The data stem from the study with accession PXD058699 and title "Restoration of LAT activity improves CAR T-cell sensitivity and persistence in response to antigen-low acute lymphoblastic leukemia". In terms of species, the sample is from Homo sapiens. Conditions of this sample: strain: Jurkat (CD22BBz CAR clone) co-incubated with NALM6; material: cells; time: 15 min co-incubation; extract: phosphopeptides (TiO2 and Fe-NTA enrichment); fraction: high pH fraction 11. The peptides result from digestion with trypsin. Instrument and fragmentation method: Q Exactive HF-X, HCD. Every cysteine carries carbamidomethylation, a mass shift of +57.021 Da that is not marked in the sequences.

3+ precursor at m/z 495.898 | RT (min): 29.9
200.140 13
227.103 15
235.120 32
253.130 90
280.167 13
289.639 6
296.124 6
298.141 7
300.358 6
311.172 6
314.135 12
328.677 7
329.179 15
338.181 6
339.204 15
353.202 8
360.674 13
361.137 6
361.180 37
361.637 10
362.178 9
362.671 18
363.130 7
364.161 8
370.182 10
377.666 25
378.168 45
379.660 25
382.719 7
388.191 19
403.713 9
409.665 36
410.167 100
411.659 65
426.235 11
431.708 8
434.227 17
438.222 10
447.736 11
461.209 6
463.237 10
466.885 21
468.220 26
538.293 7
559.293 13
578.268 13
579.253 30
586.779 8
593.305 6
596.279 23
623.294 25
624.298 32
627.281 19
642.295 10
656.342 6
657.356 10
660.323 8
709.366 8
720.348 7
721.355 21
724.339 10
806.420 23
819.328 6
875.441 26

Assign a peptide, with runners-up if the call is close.
SPEAKS[Phospho]PLQSQPH
Estimated probability: 98%

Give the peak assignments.
- y2, 253.130
- y4, 468.220
- y5, 596.279
- y6, 709.366
- y7, 806.420
- y7++, 403.713
- y10++, 586.779
- y12+++, 466.885
- b3, 314.135
- y2-H2O, 235.120
- y3-NH3, 364.161
- y5-H2O, 578.268
- y5-NH3, 579.253
- y5-H2O++, 289.639
- y8-H3PO4, 875.441
- y8-H3PO4++, 438.222
- y11-H2O++, 642.295
- b3-H2O, 296.124
- prec-H3PO4+++, 463.237
- PEA internal, 298.141
- PLQ internal, 339.204
- PEAK internal, 426.235